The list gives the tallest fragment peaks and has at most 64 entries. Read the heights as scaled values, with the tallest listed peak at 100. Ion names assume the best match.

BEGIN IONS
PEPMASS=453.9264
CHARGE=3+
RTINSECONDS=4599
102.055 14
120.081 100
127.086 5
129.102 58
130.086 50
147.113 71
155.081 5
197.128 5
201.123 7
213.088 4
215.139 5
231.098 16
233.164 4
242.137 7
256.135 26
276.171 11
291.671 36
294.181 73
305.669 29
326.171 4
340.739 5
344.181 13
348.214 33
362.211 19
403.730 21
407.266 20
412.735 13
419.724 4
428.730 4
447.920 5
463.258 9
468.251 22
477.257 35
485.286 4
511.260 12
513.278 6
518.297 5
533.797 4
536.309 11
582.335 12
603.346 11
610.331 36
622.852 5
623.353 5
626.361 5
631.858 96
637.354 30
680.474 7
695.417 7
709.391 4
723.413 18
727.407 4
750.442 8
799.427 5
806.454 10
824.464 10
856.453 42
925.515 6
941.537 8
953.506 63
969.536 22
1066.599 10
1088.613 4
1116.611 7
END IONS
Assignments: y1 at 147.11, y2 at 294.18, y3 at 407.27, y4 at 536.31, y5 at 637.35, y6 at 750.44, y10^2 at 603.35, y11^2 at 631.86, b2 at 155.08, b5 at 511.26, b5^2 at 256.14, b6 at 610.33, b6^2 at 305.67, b7 at 723.41, b7^2 at 362.21, b8 at 824.46, b8^2 at 412.74, b9 at 953.51, b9^2 at 477.26, b10 at 1066.60, b10^2 at 533.80, y1-18 at 129.10, y1-17 at 130.09, y2-18 at 276.17, y4-18 at 518.30, y11-18^2 at 622.85, b8-18 at 806.45, b8-18^2 at 403.73, b9-18^2 at 468.25, a2 at 127.09, a6 at 582.34, a7 at 695.42, a9 at 925.52, prec-18^3 at 447.92, int(LT-18) at 197.13, int(TE-18) at 213.09, int(LT) at 215.14, int(TE) at 231.10, int(LTE-18) at 326.17, int(LTE) at 344.18, Imm-E at 102.06, Imm-F at 120.08, y11-18^2+i at 623.35
First choice: PGAREVLTEIFK
ID confidence: 0.99
Monoisotopic mass: 1358.7558 Da; Explained intensity: 81%; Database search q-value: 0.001; From protein: HECT domain E3 ubiquitin protein ligase 4 (Hectd4, E9Q2E4); Cleavage: one end was not made by the enzyme

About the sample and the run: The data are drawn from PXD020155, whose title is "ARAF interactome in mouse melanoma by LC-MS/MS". Taxonomy: Mus musculus. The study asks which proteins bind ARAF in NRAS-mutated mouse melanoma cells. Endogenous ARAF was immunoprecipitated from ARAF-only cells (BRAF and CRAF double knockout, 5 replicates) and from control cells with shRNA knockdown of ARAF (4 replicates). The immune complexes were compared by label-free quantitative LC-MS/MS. Conditions of this sample: strain: NRAS-mutated mouse melanoma cells; material: cultured melanoma cells; medium: HAM F-12 with 10% fetal bovine serum; extract: anti-ARAF immunoprecipitation, on-bead tryptic digest. The peptides result from digestion with trypsin. Spectra were recorded on Q Exactive HF-X using HCD fragmentation.